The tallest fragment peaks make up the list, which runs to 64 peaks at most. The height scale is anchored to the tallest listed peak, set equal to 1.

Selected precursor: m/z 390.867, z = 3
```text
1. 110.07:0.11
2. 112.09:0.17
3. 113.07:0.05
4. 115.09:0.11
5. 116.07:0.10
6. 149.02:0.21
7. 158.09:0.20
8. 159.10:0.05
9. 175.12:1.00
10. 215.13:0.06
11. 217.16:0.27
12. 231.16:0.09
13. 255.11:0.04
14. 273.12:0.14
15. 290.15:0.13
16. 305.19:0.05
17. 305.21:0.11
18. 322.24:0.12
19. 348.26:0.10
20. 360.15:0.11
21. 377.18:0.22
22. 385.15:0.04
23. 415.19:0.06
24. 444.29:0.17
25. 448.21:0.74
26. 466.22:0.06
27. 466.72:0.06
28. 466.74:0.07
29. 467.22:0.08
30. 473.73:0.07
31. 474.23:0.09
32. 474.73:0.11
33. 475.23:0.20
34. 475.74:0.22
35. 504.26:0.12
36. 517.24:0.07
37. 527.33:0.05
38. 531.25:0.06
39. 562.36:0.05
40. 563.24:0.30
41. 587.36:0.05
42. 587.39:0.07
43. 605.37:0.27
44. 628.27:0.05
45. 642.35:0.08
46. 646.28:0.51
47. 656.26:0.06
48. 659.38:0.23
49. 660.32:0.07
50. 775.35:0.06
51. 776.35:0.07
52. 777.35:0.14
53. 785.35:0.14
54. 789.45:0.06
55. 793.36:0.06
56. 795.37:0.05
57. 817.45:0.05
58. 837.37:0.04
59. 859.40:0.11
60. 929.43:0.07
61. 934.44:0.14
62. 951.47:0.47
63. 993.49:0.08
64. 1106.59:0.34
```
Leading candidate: [+304.2071]-RM[+15.9949]DASDR, probability 0.99
Modifications: a TMTpro tag on the N-terminus and oxidation on M2; Chemical formula: C39[13C]7H80N14[15N]2O17S; Calculated mass: 1169.5784 Da; Backbone bonds with an ion: 6 of 6; Protein: Aldehyde dehydrogenase, mitochondrial (Aldh2, P47738); Neutral mass: 1169.579 Da; Residues the ladder does not order: none
Marked peaks:
y1 175.12
y4 448.21
y6-CH4SO 646.28
y5 563.24
b3-CH4SO 659.38
y3 377.18
y1-NH3 158.09
imm R-NH3 112.09
y2-NH3 273.12
y2 290.15
y3-NH3 360.15
intact tag 305.21
b1^2 231.16
b5-CH4SO 817.45

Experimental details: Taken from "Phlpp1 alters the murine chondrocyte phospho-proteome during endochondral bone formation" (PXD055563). Biological source: Mus musculus. Experimental condition: material: chondrocytes; extract: total protein (unenriched); fraction: 12. Enzyme used for proteolysis: trypsin. The measurements were made on Orbitrap Fusion Lumos.